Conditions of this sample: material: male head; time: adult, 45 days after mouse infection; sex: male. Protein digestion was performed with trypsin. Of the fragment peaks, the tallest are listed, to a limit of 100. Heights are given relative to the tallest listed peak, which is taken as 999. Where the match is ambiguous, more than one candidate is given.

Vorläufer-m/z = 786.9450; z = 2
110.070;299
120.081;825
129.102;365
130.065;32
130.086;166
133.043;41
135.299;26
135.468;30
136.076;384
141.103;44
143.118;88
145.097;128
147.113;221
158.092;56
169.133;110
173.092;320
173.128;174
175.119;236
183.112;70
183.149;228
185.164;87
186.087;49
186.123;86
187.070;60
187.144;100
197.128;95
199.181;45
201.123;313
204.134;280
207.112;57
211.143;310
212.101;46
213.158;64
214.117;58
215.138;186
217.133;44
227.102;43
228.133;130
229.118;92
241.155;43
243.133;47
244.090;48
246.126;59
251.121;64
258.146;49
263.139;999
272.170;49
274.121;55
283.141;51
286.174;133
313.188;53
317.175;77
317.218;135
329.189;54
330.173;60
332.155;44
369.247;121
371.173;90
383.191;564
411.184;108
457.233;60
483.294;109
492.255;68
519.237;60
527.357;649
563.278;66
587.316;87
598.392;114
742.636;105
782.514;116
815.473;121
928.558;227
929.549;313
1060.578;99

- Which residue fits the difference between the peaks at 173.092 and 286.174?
  The match is leucine or isoleucine (L/I): gap 113.082, residue mass 113.084.

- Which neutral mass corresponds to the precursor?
  The m/z less the proton mass (1.00728), all multiplied by 2, is 1571.875 Da.

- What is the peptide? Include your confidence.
  TALAGVMM[Oxidation]ALAPLLGK
Match confidence: good, 95%

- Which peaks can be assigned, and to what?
  - 129.102: y1-H2O
- 130.086: y1-NH3
- 145.097: a2
- 147.113: y1
- 173.092: b2
- 186.123: y2-H2O
- 204.134: y2
- 228.133: internal AGV
- 286.174: b3
- 313.188: internal ALAG
- 317.218: y3
- 527.357: y5
- 598.392: y6
- 782.514: y8
- 929.549: y9

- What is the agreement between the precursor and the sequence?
  The calculated m/z equals 786.9462; accordingly, the error equals -1.6 ppm.

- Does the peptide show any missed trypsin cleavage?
  Missed sites: 0.

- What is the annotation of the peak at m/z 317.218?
  m/z: 317.218 | Ion: y3 | Description: the last 3 residues (LGK), charge 1+

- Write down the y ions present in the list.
  y1, y2, y3, y5, y6, y8 and y9.